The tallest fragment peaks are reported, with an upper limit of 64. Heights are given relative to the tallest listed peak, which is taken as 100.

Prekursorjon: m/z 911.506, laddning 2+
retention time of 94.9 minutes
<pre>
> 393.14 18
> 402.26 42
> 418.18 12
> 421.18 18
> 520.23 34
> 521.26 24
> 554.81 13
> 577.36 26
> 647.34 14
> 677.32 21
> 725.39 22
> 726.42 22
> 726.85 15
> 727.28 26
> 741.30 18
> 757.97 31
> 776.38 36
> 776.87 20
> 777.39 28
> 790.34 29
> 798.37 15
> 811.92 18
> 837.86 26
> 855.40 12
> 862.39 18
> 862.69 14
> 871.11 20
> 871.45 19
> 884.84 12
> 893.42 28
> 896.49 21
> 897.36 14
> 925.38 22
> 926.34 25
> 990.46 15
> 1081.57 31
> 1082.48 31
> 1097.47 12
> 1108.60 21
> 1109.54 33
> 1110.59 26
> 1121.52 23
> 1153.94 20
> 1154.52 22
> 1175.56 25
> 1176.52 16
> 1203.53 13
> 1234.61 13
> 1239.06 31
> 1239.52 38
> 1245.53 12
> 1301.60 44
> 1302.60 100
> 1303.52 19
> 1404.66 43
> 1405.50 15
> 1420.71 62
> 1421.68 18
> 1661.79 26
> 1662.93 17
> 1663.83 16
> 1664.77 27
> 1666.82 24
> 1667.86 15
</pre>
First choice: (+304.21)-LGGDEFVVLADGLGR (confidence 90%)
Modifications: a TMTpro tag on the N-terminus | Matched intensity: 21% | Cleavages seen: 6 of 14 | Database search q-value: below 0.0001 | Source protein: GGDEF domain protein (KY5_3684c, A0A291QAQ3) | Stretches of unproven order: G2-D4, F6-V8, A10-D11, G12-R15
Interpreted peaks:
402.26: y4
1175.56: y11
1404.66: y14
418.18: b1
647.34: b4
776.38: b5
1121.52: b8
1234.61: b9
1420.71: b11
1176.52: y11+i
1405.50: y14+i
1421.68: b11+i

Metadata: The sample was sourced from Streptomyces formicae. Sample details: material: whole-cell biomass; medium: SFM agar; time: 5 days growth. Proteins were proteolysed with trypsin. The instrument in this experiment was Orbitrap Eclipse; ions were fragmented by CID. Fragment m/z values are accurate only to about 0.5.